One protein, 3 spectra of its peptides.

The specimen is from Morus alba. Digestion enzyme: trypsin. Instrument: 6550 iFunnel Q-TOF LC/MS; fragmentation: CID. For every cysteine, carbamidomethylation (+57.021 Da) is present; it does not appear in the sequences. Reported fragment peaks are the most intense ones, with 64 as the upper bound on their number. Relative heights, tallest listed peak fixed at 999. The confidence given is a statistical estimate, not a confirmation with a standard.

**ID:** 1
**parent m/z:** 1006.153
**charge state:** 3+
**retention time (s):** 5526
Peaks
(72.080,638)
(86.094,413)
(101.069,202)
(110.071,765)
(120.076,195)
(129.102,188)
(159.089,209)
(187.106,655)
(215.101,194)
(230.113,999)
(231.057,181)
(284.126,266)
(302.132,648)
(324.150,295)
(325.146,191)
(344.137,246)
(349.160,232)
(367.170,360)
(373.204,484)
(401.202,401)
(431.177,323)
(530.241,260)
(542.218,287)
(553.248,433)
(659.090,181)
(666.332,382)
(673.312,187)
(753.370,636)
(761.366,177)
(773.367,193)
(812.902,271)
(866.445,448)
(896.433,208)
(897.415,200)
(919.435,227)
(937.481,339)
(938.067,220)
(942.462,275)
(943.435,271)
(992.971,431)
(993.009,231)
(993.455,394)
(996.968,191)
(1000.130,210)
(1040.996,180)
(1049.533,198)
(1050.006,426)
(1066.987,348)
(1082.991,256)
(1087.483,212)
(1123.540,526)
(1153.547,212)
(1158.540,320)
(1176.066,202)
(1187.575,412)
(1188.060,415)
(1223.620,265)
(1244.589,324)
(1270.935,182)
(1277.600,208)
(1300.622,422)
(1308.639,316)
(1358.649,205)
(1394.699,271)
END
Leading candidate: VSDVELEFLTGSDKIDDESALSLWHPN
Confidence: confident
Annotation: Imm-V 72.080, Imm-L/I 86.094, Imm-H 110.071, Imm-W 159.089, b2+ 187.106, int. DV 215.101, y2+ 230.113, b3-H2O+ 284.126, b3+ 302.132, y3-H2O+ 349.160, y3+ 367.170, a4+ 373.204, b4+ 401.202, int. SDVE 431.177, b5+ 530.241, y4+ 553.248, y5+ 666.332, y6+ 753.370, y14++ 812.902, y7+ 866.445, b8+ 919.435, y8+ 937.481, y18++ 992.971, b18++ 996.968, p-H2O+++ 1000.130, y19-NH3++ 1040.996, b20-H2O++ 1066.987, b21-H2O++ 1123.540, y10+ 1153.547, b22++ 1176.066, y21++ 1187.575, b12+ 1277.600, y23++ 1308.639

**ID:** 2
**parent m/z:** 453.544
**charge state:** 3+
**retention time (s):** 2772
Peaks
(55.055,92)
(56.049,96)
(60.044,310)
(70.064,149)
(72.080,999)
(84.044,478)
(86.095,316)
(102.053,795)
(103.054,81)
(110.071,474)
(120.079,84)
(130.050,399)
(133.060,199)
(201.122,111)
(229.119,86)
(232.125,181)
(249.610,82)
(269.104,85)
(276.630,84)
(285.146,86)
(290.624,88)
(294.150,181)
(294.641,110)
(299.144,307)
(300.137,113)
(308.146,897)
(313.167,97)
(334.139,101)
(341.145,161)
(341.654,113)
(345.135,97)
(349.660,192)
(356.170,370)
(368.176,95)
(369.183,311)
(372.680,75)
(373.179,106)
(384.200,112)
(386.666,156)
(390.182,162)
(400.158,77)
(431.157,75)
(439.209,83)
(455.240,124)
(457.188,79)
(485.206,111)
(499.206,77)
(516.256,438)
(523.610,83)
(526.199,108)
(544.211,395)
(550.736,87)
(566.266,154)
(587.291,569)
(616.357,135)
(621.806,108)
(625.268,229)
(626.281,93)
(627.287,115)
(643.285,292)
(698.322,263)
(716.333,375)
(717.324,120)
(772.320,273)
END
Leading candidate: DFHGSVEAFHVN
Confidence: confident
Annotation: Imm-S 60.044, Imm-V 72.080, Imm-E-H2O 84.044, Imm-E 102.053, Imm-H 110.071, Imm-F 120.079, y1+ 133.060, int. VE-CO 201.122, int. VE 229.119, y2+ 232.125, y5++ 294.150, y6-H2O++ 349.660, int. AFH 356.170, y3+ 369.183, int. FHV 384.200, b7++ 386.666, b3+ 400.158, int. AFHV 455.240, b4+ 457.188, y4+ 516.256, b5-H2O+ 526.199, b5+ 544.211, y5+ 587.291, b6-H2O+ 625.268, b6+ 643.285, y6-H2O+ 698.322, y6+ 716.333, b7+ 772.320

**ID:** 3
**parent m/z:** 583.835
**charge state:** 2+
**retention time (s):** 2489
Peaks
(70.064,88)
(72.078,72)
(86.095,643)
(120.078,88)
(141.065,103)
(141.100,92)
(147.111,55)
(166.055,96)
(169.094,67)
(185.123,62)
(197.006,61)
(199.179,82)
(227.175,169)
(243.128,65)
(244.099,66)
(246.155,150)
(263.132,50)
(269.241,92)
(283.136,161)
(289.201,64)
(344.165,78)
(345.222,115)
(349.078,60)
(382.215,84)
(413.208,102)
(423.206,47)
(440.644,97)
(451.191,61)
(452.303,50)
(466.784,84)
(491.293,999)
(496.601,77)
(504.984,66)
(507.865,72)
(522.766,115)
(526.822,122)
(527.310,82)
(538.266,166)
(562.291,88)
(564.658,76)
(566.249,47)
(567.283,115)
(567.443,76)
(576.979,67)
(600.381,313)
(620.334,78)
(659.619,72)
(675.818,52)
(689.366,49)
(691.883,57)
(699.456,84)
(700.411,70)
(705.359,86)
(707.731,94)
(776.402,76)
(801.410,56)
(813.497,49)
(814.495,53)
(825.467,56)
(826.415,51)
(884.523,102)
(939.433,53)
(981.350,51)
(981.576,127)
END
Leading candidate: GGAPANVAIAVAR
Confidence: confident
Annotation: Imm-P 70.064, Imm-V 72.078, Imm-L/I 86.095, int. AP-CO 141.100, int. AP 169.094, y2+ 246.155, b4+ 283.136, y3+ 345.222, b6-NH3+ 451.191, y10++ 491.293, y11++ 526.822, b7+ 567.283, y6+ 600.381, y7+ 699.456, y8+ 813.497, y9+ 884.523, y10+ 981.576

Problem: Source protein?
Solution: fructokinase (L484_003616, W9RP12, Morus notabilis).

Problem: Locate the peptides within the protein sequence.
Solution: GGAPANVAIAVAR (44-56), VSDVELEFLTGSDKIDDESALSLWHPN (204-230), DFHGSVEAFHVN (249-260).

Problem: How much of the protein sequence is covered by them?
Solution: The peptides include 52 of the 330 residues of the protein (16%).